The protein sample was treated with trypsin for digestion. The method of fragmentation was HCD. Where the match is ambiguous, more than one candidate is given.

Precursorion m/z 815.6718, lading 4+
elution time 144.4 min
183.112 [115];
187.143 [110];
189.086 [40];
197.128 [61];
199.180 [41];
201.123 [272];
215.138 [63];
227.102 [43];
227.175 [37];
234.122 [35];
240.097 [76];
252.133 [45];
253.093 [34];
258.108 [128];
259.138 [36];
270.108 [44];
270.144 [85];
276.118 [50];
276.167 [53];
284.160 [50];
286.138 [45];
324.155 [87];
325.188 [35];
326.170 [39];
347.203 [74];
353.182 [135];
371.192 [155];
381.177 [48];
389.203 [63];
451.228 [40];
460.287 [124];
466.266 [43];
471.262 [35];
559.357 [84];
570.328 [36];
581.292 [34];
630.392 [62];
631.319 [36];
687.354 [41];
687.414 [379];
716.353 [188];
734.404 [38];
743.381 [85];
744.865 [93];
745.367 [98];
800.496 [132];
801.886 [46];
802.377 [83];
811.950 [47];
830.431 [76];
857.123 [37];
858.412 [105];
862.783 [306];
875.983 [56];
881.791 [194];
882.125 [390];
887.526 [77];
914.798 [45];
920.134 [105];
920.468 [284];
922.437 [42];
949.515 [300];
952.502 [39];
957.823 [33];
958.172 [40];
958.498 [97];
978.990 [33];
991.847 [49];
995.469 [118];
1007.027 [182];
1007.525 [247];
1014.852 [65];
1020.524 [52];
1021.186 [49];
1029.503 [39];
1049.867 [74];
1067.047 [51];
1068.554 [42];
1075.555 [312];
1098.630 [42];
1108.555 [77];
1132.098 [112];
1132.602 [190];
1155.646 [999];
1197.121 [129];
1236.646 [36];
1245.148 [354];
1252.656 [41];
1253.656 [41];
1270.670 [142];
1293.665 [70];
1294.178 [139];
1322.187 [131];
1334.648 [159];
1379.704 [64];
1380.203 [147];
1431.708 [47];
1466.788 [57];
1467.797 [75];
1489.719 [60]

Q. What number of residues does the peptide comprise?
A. It has 32 residues.

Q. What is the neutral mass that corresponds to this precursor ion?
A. Computed: 3258.658 Da. Method: (m/z − 1.00728) × 4.

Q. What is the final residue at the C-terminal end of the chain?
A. R, arginine.

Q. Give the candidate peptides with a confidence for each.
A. ISSTIDGPPELHDFQRPVN(deam)GGGPSLGAVLATR
Reliability: 0.99

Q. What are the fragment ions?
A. 276.167 is y2, 347.203 is y3, 460.287 is y4, 559.357 is y5, 630.392 is y6, 687.414 is y7, 800.496 is y8, 887.526 is y9, 1098.630 is y12, 1155.646 is y13, 1270.670 is y14, 1466.788 is y16, 811.950 is y17++, 875.983 is y18++, 949.515 is y19++, 1007.027 is y20++, 1075.555 is y21++, 1132.098 is y22++, 1245.148 is y24++, 830.431 is y24+++, 1293.665 is y25++, 862.783 is y25+++, 1322.187 is y26++, 881.791 is y26+++, 1379.704 is y27++, 920.134 is y27+++, 957.823 is y28+++, 1020.524 is y30+++, 201.123 is b2, 389.203 is b4, 259.138 is y2-NH3, 1252.656 is y14-H2O, 1253.656 is y14-NH3, 1067.047 is y21-NH3++, 183.112 is b2-H2O, 270.144 is b3-H2O, 371.192 is b4-H2O, 187.143 is int TI-CO, 189.086 is int ST, 197.128 is int PV, 215.138 is int TI, 227.102 is int PE, 252.133 is int GPP, 253.093 is int HD, 258.108 is int SST-H2O, 270.108 is int DGP, 276.118 is int SST, 286.138 is int IDG, 324.155 is int PPE, 381.177 is int GPPE, 882.125 is y26+++ iso1, 920.468 is y27+++ iso1, 1007.525 is y20++ iso1, 1132.602 is y22++ iso1, 1294.178 is y25++ iso1, 1380.203 is y27++ iso1, 1467.797 is y16 iso1

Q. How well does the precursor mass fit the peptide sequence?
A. Expected m/z 815.6731; deviation -1.6 ppm.